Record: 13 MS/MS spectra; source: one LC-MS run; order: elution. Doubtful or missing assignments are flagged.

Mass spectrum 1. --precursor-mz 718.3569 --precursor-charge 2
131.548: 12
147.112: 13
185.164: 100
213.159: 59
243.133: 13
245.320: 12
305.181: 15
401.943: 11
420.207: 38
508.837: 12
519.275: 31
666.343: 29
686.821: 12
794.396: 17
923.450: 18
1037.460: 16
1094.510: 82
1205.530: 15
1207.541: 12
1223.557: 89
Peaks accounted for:
- a2, 185.164
- y11, 1223.557
- y10, 1094.510
- b2, 213.159
- y4, 420.207
- y5, 519.275
- y6, 666.343
- y8, 923.450
- y7, 794.396
- y11-H2O, 1205.530
- y3, 305.181
- internal LE, 243.133
- y1, 147.112
Leading candidate: VLEGNEQFVDSAK (confidence 99%)
Theoretical neutral mass: 1434.6991 Da | Cleavages seen: 9 of 12 | Measured neutral mass: 1434.699 Da

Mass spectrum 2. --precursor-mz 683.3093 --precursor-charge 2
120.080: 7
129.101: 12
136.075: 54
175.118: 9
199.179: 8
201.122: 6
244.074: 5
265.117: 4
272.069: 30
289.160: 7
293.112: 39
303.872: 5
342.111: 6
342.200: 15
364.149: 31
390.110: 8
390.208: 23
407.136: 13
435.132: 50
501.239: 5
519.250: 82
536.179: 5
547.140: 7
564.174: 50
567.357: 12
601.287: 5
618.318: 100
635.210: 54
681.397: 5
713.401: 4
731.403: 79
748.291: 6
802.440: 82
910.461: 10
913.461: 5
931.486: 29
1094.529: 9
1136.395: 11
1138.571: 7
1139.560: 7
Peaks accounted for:
- y5, 618.318
- y4, 519.250
- y7, 802.440
- y6, 731.403
- imm. Y, 136.075
- b5, 635.210
- b4, 564.174
- b3, 435.132
- internal YE, 293.112
- internal YEA, 364.149
- b2, 272.069
- y8, 931.486
- y3, 390.208
- internal LVE, 342.200
- a3, 407.136
- y1, 175.118
- y2, 289.160
- b6, 748.291
- a2, 244.074
- y5-NH3, 601.287
- y8-H2O, 913.461
- a4, 536.179
- y4-H2O, 501.239
- internal YE-CO, 265.117
Leading candidate: C[+57.0215]Q[-17.0265]YEALVETNR (confidence 75%) / other (confidence 25%)
Measured neutral mass: 1364.604 Da

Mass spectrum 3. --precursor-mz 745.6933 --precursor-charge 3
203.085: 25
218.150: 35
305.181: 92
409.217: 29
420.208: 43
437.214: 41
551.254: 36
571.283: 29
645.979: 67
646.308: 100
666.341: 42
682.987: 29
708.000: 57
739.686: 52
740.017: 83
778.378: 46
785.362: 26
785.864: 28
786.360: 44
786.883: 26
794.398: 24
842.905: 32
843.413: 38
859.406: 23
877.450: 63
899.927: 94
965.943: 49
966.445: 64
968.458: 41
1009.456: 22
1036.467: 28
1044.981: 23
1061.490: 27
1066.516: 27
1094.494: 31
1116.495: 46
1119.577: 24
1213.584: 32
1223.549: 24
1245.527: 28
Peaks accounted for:
- y16^2+, 899.927
- y3, 305.181
- p-NH3^3+, 740.017
- b17^2+ isotope, 966.445
- b8, 877.450
- p-H2O^3+, 739.686
- b17^2+, 965.943
- b7, 778.378
- y10, 1116.495
- y14^2+, 786.360
- y4, 420.208
- y6, 666.341
- b4, 437.214
- y17^2+, 968.458
- y15^2+ isotope, 843.413
- b5, 551.254
- y2, 218.150
- y15^2+, 842.905
- a4, 409.217
- y11, 1245.527
- b14^2+ isotope, 785.864
- b19-NH3^2+, 1036.467
- y19^2+, 1061.490
- b14^2+, 785.362
- b10, 1119.577
- y7, 794.398
- b19^2+, 1044.981
- b18^2+, 1009.456
Leading candidate: LGEHNINVLEGNEQFVDSAK with a sodium ion in place of a proton (+21.982 Da); the site is not settled (confidence 90%)
Measured neutral mass: 2234.058 Da

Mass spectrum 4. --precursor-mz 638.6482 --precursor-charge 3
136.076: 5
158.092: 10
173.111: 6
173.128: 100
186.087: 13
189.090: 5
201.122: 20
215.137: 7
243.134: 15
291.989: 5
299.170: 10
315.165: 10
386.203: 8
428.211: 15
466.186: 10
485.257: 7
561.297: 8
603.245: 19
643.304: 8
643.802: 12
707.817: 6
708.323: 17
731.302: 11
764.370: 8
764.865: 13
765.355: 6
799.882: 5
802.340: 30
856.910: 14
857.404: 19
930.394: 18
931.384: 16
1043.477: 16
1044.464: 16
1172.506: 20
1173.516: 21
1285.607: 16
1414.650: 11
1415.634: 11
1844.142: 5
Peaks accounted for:
- a2, 173.128
- y6, 802.340
- b2, 201.122
- y4, 603.245
- y14^2+ isotope, 857.404
- y7, 930.394
- y10, 1285.607
- y8, 1043.477
- internal LE, 243.134
- internal NALE, 428.211
- y14^2+, 856.910
- y12^2+ isotope, 764.865
- internal NA, 186.087
- y10^2+ isotope, 643.802
- y11, 1414.650
- y5, 731.302
- b3, 315.165
- internal NAL, 299.170
- y3, 466.186
- y1-NH3, 158.092
- y12^2+, 764.370
- b4, 386.203
- y10^2+, 643.304
- internal LE-CO, 215.137
- internal LEIE, 485.257
- y13^2+, 799.882
Leading candidate: TVNALEIELQAQHC[+57.0215]MR picked at isotope +1 (confidence 85%) / other (confidence 15%)
Theoretical neutral mass: 1911.9295 Da | Cleavages seen: 11 of 15 | Measured neutral mass: 1912.923 Da (M+1 peak)

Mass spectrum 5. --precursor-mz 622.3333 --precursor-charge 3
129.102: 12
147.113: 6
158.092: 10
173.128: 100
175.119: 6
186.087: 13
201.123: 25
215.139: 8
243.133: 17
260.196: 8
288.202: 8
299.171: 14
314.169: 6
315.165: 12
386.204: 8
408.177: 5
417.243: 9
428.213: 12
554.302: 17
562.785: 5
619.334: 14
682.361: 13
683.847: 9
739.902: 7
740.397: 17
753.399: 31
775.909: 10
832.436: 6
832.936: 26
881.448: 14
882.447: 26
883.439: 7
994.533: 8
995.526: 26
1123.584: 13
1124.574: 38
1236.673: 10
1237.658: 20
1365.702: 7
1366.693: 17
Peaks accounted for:
- a2, 173.128
- y9, 1124.574
- y6, 753.399
- y8, 995.526
- y14^2+, 832.936
- y7, 882.447
- b2, 201.123
- y10, 1237.658
- y12^2+, 740.397
- internal LE, 243.133
- y4, 554.302
- y11, 1366.693
- internal NAL, 299.171
- y10^2+, 619.334
- y5, 682.361
- internal NA, 186.087
- internal NALE, 428.213
- b3, 315.165
- y1-NH3, 158.092
- y13^2+, 775.909
- y11^2+, 683.847
- y3, 417.243
- internal LE-CO, 215.139
- b4, 386.204
- y2, 288.202
- y1, 175.119
- internal ALE, 314.169
- y9^2+, 562.785
Leading candidate: TVNALEIELQ[+0.9840]AQHELR (confidence 98%)
Theoretical neutral mass: 1863.9690 Da | Cleavages seen: 14 of 15 | Measured neutral mass: 1863.978 Da

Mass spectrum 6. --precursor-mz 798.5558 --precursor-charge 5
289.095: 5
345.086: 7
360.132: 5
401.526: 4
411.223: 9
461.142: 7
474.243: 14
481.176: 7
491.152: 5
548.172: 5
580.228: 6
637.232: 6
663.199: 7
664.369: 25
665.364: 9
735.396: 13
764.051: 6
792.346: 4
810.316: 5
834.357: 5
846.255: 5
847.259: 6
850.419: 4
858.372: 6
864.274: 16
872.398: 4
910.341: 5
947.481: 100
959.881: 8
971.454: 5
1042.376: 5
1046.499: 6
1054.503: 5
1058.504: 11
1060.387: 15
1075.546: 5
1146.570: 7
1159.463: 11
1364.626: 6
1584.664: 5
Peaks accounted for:
- y9, 947.481
- y6, 664.369
- b9, 864.274
- b11, 1060.387
- y9^2+, 474.243
- y7, 735.396
- b12, 1159.463
- y10-NH3, 1058.504
- y3, 411.223
- y11, 1146.570
- b6, 663.199
- b3-H2O, 345.086
- internal C[+57.0215]QGD, 461.142
- b9-NH3, 847.259
- y10, 1075.546
- b4, 491.152
- internal C[+57.0215]Q, 289.095
- b11-H2O, 1042.376
- b5, 548.172
- y20-H2O^2+, 1054.503
- b9-H2O, 846.255
- internal C[+57.0215]AQ, 360.132
- y8, 850.419
- y15^2+, 792.346
Leading candidate: DSC[+57.0215]QGDSGGPVVC[+57.0215]NGELQGIVSWGYGC[+57.0215]AQPDAPGVYTK picked at isotope +3 (confidence 60%) / DSC[+57.0215]QGDSGGPVVC[+57.0215]N[+0.9840]GELQGIVSWGYGC[+57.0215]AQPDAPGVYTK picked at isotope +2 (confidence 25%)
A deamidated peptide is hard to tell from a heavier isotope of the unmodified one.
Measured neutral mass: 3987.743 Da (M+3 peak)

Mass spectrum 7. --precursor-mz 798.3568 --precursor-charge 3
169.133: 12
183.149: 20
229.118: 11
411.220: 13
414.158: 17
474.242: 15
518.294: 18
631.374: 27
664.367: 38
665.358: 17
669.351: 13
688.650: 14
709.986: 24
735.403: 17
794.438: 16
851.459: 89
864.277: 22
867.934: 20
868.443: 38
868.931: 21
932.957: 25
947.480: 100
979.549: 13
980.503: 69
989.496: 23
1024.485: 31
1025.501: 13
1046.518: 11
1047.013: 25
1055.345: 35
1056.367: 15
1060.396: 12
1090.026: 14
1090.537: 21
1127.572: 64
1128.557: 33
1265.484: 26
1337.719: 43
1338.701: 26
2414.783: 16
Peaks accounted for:
- y7, 851.459
- y8, 980.503
- y9, 1127.572
- y11, 1337.719
- b8, 1055.345
- y5, 631.374
- b10, 1265.484
- y4, 518.294
- y6, 794.438
- y11^2+, 669.351
Leading candidate: KC[+57.0215]C[+57.0215]ESNM[+15.9949]EPLFEGYIETLR picked at isotope +1 (confidence 90%)
Theoretical neutral mass: 2391.0545 Da | Cleavages seen: 7 of 18 | Measured neutral mass: 2392.049 Da (M+1 peak)

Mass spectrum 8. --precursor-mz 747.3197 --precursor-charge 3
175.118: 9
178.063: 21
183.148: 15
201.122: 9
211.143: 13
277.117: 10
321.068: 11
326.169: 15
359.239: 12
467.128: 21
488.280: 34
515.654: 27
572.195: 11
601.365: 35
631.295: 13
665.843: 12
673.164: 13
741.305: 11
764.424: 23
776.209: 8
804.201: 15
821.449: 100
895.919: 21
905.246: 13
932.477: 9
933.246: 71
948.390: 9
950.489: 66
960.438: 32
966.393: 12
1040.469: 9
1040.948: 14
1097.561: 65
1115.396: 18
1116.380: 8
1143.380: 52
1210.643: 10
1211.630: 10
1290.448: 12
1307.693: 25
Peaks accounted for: nothing assigned
Leading candidate: not identified
Measured neutral mass: 2238.937 Da

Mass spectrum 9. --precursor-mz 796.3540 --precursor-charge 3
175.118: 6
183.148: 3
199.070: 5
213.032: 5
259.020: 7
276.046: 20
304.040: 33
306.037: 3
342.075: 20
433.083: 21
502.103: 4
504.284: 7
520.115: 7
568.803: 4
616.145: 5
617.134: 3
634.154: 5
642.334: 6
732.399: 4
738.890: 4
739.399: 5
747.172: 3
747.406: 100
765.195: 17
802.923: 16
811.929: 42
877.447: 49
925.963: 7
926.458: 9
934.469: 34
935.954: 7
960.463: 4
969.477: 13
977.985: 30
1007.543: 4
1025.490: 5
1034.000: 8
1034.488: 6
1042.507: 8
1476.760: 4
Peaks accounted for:
- y12^2+, 747.406
- y14^2+, 877.447
- y13^2+, 811.929
- y15^2+, 934.469
- b2, 304.040
- y16^2+, 977.985
- b3, 433.083
- a2, 276.046
- b6, 765.195
- y13-H2O^2+, 802.923
- y16-NH3^2+, 969.477
- y15-NH3^2+ isotope, 926.458
- y17^2+, 1042.507
- y17-NH3^2+, 1034.000
- b4, 520.115
- y15-NH3^2+, 925.963
- y8^2+, 504.284
- y10^2+, 642.334
- y1, 175.118
- b5-H2O, 616.145
- b5, 634.154
- b4-H2O, 502.103
- y9^2+, 568.803
- y12-NH3^2+, 738.890
- b5-NH3, 617.134
Leading candidate: C[+39.9949]C[+57.0215]ESNMEPLFEGYIETLRR (confidence 90%)
Theoretical neutral mass: 2386.0392 Da | Cleavages seen: 10 of 18 | Measured neutral mass: 2386.040 Da

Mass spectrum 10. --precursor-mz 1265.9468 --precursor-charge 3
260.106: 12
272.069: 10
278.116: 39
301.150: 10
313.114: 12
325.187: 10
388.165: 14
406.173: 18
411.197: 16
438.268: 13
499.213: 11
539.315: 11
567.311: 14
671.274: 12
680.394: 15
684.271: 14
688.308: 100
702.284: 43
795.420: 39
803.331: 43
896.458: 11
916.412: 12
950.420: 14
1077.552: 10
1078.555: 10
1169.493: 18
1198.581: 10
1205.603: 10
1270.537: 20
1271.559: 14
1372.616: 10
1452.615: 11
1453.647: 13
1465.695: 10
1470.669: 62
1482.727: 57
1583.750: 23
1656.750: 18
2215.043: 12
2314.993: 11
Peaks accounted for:
- y6, 688.308
- b15, 1470.669
- y13, 1482.727
- y7, 803.331
- b8, 702.284
- y2, 278.116
- y14, 1583.750
- b13, 1270.537
- b17, 1656.750
- b12, 1169.493
- y3, 406.173
- internal PNAQ, 411.197
- internal PLNLEI, 680.394
- y3-H2O, 388.165
- internal PLNLE, 567.311
- b8-H2O, 684.271
- internal PLNL, 438.268
- y8, 916.412
- y6-NH3, 671.274
- y2-H2O, 260.106
- internal PLN, 325.187
- y13-NH3, 1465.695
- b4, 301.150
Leading candidate: SGGVC[+57.0215]GPSPPC[+57.0215]ITTVSVNESLLTPLNLEIDPNAQC[+57.0215]V (confidence 90%)
Theoretical neutral mass: 3794.8165 Da | Cleavages seen: 13 of 35 | Measured neutral mass: 3794.819 Da

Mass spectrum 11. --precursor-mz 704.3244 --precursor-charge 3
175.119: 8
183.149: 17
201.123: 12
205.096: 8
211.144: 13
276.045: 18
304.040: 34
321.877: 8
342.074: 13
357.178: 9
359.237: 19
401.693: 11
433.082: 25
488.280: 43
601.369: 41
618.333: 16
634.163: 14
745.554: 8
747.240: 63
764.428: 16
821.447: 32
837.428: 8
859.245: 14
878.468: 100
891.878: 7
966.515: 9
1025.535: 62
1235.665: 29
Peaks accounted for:
- y8, 878.468
- b6, 747.240
- y9, 1025.535
- y4, 488.280
- y5, 601.369
- b2, 304.040
- y7, 821.447
- y11, 1235.665
- b3, 433.082
- y3, 359.237
- a2, 276.045
- internal PL-CO, 183.149
- y11^2+, 618.333
- y6, 764.428
- b5, 634.163
- b7-NH3, 859.245
- internal PL, 211.144
- internal NLE, 357.178
- y1, 175.119
- internal FG, 205.096
Leading candidate: C[+39.9949]C[+57.0215]ESNLEPLFGGYIEALR (confidence 90%)
Theoretical neutral mass: 2109.9500 Da | Cleavages seen: 13 of 17 | Measured neutral mass: 2109.951 Da

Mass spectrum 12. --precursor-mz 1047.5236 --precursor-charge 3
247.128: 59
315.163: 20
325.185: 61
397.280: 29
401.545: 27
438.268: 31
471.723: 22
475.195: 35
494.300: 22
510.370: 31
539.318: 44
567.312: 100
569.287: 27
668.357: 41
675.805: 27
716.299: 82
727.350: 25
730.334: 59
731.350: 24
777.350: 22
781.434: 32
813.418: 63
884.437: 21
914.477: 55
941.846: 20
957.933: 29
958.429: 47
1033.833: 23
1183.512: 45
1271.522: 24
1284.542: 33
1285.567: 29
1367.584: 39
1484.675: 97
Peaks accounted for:
- internal PLNLE, 567.312
- b15, 1484.675
- b8, 716.299
- y7, 813.418
- internal PLN, 325.185
- y2, 247.128
- y8, 914.477
- b12, 1183.512
- b14-H2O, 1367.584
- b5, 475.195
- b13, 1284.542
- internal PLNL, 438.268
- b4, 315.163
Leading candidate: SGGIC[+57.0215]GPSPPC[+57.0215]ITTVSVNESLLTPLNLEID (confidence 60%) / other (confidence 40%)
Measured neutral mass: 3139.549 Da

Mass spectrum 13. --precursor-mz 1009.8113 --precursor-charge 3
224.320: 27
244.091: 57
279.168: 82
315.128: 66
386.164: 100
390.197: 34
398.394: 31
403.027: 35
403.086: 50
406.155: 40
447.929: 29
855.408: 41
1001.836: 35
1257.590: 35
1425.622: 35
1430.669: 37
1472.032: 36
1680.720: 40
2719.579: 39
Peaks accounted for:
- b4, 386.164
- y2, 279.168
- b3, 315.128
- b2, 244.091
- b8, 855.408
- y3-H2O, 390.197
Leading candidate: NEAAINEIMEDLDTNVDKQLSFEEFI (confidence 60%) / other (confidence 40%)
Measured neutral mass: 3026.412 Da

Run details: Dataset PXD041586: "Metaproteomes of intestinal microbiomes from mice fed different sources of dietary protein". Sample conditions: strain: C57BL/6J; material: feces; treatment: 20% casein protein diet. Digest: trypsin. The spectra come from Q Exactive HF, and fragmentation was by HCD.